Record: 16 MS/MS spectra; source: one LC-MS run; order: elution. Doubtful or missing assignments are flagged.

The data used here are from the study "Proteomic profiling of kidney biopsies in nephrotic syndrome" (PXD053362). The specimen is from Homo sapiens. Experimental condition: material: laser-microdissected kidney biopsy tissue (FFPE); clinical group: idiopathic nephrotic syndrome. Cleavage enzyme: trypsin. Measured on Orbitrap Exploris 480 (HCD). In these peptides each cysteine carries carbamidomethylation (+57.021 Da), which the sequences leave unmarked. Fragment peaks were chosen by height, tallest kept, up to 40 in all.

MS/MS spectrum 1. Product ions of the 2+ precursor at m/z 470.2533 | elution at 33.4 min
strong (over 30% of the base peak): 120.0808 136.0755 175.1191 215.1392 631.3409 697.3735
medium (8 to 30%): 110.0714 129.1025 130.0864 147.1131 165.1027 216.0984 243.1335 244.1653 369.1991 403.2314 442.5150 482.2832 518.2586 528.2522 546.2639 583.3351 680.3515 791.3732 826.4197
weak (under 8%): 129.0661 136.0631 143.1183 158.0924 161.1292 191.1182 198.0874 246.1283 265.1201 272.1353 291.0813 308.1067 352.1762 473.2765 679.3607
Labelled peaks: 175.1191 y1, 369.1991 y3, 482.2832 y4, 583.3351 y5, 697.3735 y6, 826.4197 y7, 243.1335 b2, 158.0924 y1-NH3, 352.1762 y3-NH3, 679.3607 y6-H2O, 680.3515 y6-NH3, 215.1392 a2, 198.0874 int. NT-H2O, 216.0984 int. NT, 110.0714 H immonium
Assignment: LENTIGHR
Posterior probability: 0.99
Next best: none

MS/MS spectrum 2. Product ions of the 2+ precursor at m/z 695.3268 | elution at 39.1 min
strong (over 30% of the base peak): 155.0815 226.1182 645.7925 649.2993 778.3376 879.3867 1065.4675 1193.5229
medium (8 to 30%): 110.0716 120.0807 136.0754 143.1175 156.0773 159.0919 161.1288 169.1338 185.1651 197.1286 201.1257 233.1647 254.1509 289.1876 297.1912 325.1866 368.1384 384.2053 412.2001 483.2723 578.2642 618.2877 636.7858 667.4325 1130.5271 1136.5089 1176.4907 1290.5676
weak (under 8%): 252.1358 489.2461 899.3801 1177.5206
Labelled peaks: no assignments
Assignment: no peptide assigned

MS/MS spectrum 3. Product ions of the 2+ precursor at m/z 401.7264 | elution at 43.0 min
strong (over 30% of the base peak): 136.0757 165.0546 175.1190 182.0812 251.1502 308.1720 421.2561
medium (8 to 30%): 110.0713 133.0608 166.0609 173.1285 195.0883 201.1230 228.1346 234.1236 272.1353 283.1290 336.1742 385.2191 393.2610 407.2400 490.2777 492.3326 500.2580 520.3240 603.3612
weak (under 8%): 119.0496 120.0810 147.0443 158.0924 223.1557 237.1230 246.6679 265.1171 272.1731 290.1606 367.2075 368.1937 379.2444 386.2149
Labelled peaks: 182.0812 y1, 283.1290 y2, 251.1502 b2, 308.1720 b3, 421.2561 b4, 520.3240 b5, 265.1171 y2-H2O, 290.1606 b3-H2O, 603.3612 b6-H2O, 223.1557 a2, 393.2610 a4, 492.3326 a5, 173.1285 int. VT-CO, 195.0883 int. HG, 201.1230 int. VT, 407.2400 int. HGLV, 110.0713 H immonium, 136.0757 Y immonium
Assignment: LHGLVTY
Posterior probability: 0.98
Next best: none

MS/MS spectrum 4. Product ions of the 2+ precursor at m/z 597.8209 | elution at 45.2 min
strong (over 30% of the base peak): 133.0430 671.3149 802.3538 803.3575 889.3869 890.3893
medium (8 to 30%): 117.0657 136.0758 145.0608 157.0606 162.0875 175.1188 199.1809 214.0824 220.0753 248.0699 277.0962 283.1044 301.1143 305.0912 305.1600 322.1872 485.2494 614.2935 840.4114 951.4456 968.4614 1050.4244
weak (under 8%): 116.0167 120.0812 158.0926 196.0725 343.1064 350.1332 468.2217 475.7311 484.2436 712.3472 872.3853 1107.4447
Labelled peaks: 484.2436 y4, 712.3472 y6, 840.4114 y7, 968.4614 y8, 951.4456 y8-NH3, 475.7311 y8-H2O^2, 199.1809 a2, 136.0758 Y immonium
Assignment: LLQQDLSSYK
Posterior probability: 0.75
Next best: none of these, 0.25

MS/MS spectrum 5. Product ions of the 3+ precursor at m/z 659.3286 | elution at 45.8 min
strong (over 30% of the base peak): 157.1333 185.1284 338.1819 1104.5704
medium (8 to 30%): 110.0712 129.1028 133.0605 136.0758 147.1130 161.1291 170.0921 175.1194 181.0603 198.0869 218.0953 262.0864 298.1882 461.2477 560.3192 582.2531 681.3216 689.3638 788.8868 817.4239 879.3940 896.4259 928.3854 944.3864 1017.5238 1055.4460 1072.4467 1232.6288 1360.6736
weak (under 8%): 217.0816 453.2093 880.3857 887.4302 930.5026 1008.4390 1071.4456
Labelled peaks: no assignments
Assignment: no peptide assigned

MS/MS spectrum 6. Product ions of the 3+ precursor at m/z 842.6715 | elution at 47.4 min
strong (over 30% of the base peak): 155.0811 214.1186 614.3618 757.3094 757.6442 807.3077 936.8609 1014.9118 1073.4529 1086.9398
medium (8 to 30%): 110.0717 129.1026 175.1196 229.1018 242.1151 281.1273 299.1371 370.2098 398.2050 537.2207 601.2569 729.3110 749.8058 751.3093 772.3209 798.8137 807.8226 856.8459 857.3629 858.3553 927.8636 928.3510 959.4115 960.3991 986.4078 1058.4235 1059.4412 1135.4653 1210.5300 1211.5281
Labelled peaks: no assignments
Assignment: none found

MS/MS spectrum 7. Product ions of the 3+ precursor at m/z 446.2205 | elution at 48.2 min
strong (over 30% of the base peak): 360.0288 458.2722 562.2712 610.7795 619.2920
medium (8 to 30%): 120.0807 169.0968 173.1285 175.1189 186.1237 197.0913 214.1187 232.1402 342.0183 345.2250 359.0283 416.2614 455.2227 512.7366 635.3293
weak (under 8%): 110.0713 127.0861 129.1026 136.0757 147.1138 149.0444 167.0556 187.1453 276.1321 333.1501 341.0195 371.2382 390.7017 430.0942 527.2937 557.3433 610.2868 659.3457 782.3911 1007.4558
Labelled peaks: 175.1189 y1, 232.1402 y2, 345.2250 y3, 416.2614 y4, 659.3457 y7, 455.2227 y9^2, 512.7366 y10^2, 562.2712 y11^2, 619.2920 y12^2, 214.1187 b2, 527.2937 y5-H2O, 610.2868 y12-H2O^2, 610.7795 y12-NH3^2, 197.0913 b2-NH3, 186.1237 a2
Assignment: VNVDEVGGEALGR with a sodium ion in place of a proton (+21.982 Da); the site is not settled
Posterior probability: 0.90
Next best: none

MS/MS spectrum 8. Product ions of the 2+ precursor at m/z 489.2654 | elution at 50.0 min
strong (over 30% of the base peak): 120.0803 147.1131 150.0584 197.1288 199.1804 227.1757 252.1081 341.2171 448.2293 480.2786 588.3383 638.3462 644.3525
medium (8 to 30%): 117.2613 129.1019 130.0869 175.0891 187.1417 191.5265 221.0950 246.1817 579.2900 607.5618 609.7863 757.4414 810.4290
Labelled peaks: 150.0584 y1, 221.0950 y2, 252.1081 b2, 448.2293 b4, 644.3525 b6, 757.4414 b7
Assignment: NHPVPVIAM
Posterior probability: 0.99
Next best: none

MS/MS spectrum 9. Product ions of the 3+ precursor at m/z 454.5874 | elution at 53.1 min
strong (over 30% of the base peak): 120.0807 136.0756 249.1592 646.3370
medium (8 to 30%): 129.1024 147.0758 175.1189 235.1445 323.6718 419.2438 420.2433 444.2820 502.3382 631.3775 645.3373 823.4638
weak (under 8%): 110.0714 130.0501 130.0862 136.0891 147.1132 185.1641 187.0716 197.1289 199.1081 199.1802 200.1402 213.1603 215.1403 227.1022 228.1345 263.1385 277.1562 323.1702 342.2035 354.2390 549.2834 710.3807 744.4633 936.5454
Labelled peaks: 147.1132 y1, 444.2820 y4, 710.3807 y6, 823.4638 y7, 936.5454 y8, 263.1385 b2, 129.1024 y1-H2O, 130.0862 y1-NH3, 235.1445 a2, 110.0714 H immonium, 136.0756 Y immonium
Assignment: YVYLIEHPSLK
Posterior probability: 0.95
Next best: none

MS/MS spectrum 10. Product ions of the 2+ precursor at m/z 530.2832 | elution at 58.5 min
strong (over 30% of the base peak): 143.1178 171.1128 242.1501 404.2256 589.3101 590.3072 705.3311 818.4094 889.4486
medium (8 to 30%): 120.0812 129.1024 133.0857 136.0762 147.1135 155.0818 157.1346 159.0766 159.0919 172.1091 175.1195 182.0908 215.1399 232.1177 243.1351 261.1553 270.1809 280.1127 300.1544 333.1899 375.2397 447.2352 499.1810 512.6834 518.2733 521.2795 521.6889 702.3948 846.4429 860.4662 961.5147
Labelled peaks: 175.1195 y1, 333.1899 y3, 404.2256 y4, 590.3072 y5, 705.3311 y6, 818.4094 y7, 889.4486 y8, 171.1128 b2, 242.1501 b3, 143.1178 a2, 521.2795 prec-H2O^2, 159.0766 int. AS, 300.1544 int. AID, 159.0919 W immonium
Assignment: GLAIDWAASR
Posterior probability: 0.99
Next best: none

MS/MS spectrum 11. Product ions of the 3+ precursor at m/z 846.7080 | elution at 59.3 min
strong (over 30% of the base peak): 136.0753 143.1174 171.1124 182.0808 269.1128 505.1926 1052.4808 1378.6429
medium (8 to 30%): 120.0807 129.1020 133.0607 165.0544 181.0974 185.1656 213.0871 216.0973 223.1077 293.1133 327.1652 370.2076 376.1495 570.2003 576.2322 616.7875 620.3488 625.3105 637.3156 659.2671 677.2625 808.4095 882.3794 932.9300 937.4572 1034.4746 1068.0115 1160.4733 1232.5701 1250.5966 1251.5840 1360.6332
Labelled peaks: 182.0808 y1, 269.1128 y2, 1160.4733 y10, 171.1124 b2, 370.2076 b4, 620.3488 b6, 808.4095 b8, 937.4572 b9, 1052.4808 b10, 1378.6429 b13, 1034.4746 b10-H2O, 1232.5701 b12-H2O, 616.7875 b12-H2O^2, 1360.6332 b13-H2O, 143.1174 a2, 213.0871 int. DP, 216.0973 int. SQ, 293.1133 int. YE, 327.1652 int. PTQ, 376.1495 int. PDY, 505.1926 int. PDYE, 576.2322 int. PDYEA, 136.0753 Y immonium
Assignment: AVAQLHGMEDPTQPDYEATSQSY
Posterior probability: 0.90
Next best: none

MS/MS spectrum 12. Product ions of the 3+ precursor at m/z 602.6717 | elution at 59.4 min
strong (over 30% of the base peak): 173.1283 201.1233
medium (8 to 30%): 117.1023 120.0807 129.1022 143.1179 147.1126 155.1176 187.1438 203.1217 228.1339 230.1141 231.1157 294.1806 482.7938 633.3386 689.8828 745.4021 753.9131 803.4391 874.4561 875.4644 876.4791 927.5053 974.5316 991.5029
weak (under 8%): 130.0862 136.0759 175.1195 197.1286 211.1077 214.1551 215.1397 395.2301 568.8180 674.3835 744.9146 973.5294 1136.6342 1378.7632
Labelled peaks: 147.1126 y1, 294.1806 y2, 395.2301 y3, 482.7938 y8^2, 1136.6342 y10, 568.8180 y10^2, 633.3386 y11^2, 1378.7632 y12, 689.8828 y12^2, 753.9131 y13^2, 803.4391 y14^2, 201.1233 b2, 129.1022 y1-H2O, 130.0862 y1-NH3, 744.9146 y13-H2O^2, 745.4021 y13-NH3^2, 173.1283 a2, 228.1339 int. VQ, 120.0807 F immonium
Assignment: TVVQLEGDNK(me)LVTTFK
Posterior probability: 0.80
Next best: none of these, 0.20

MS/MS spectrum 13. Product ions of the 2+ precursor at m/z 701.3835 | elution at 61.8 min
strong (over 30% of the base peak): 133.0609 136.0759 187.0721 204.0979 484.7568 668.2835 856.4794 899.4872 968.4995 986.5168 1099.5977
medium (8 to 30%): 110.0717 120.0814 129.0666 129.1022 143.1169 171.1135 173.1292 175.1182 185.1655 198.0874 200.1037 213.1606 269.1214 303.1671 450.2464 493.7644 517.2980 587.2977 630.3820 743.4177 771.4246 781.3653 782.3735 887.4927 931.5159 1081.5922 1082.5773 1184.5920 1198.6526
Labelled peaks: 133.0609 y1, 204.0979 y2, 303.1671 y3, 587.2977 b5, 771.4246 b7, 899.4872 b8, 450.2464 b8^2, 986.5168 b9, 493.7644 b9^2, 1099.5977 b10, 187.0721 y2-NH3, 968.4995 b9-H2O, 484.7568 b9-H2O^2, 1081.5922 b10-H2O, 1082.5773 b10-NH3, 143.1169 int. VA-CO, 171.1135 int. VA, 185.1655 int. IV-CO, 200.1037 int. AQ, 213.1606 int. IV
Assignment: KELSEIAQSIVAN
Posterior probability: 0.99
Next best: none

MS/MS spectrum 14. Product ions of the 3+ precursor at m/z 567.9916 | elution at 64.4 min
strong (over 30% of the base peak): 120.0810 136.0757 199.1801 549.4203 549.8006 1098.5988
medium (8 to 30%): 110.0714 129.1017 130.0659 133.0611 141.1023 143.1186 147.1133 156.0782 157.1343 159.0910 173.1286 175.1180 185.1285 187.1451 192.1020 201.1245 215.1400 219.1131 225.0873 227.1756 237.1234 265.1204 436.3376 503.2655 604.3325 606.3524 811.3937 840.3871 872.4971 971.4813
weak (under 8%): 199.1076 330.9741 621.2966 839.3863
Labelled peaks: 147.1133 y1, 503.2655 y4, 872.4971 y7, 1098.5988 y9, 549.8006 y9^2, 606.3524 y10^2, 265.1204 b2, 129.1017 y1-H2O, 237.1234 a2, 136.0757 Y immonium
Assignment: YTIIIPENLK(me)PQMK
Posterior probability: 0.35
Next best: none of these, 0.65

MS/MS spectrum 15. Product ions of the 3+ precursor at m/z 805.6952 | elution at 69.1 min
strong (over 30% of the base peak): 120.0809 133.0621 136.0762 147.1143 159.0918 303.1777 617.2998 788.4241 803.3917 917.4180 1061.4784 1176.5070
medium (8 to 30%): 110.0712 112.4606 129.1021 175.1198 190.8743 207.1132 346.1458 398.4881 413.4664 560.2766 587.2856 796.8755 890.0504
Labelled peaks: 175.1198 y1, 303.1777 y2, 560.2766 y4, 617.2998 y5, 803.3917 y6, 917.4180 y7, 1061.4784 y9, 1176.5070 y10, 346.1458 b3-H2O, 207.1132 a2, 120.0809 F immonium, 159.0918 W immonium
Assignment: FSESTIVCNSLDGSNWGQEQR picked at isotope +1
Posterior probability: 0.90
Next best: none

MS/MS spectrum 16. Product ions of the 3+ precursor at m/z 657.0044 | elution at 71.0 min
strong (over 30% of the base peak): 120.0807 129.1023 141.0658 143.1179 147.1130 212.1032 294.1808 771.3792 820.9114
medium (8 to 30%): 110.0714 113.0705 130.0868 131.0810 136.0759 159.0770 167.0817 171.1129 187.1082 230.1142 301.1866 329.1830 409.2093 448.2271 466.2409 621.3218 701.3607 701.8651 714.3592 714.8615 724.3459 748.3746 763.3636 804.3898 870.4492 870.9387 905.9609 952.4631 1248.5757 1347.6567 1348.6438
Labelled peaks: 147.1130 y1, 294.1808 y2, 409.2093 y3, 724.3459 y6, 952.4631 y8, 621.3218 y10^2, 714.3592 y12^2, 771.3792 y13^2, 820.9114 y14^2, 870.4492 y15^2, 905.9609 y16^2, 159.0770 b2, 230.1142 b3, 329.1830 b4, 129.1023 y1-H2O, 130.0868 y1-NH3, 141.0658 b2-H2O, 212.1032 b3-H2O, 131.0810 a2, 301.1866 a4, 143.1179 int. AV-CO, 171.1129 int. AV, 120.0807 F immonium, 714.8615 y12^2 M+1
Assignment: GTAVVNGEFK(me)DLSLDDFK
Posterior probability: 0.80
Next best: GTAVVNGE(me)FKDLSLDDFK, 0.05; none of these, 0.15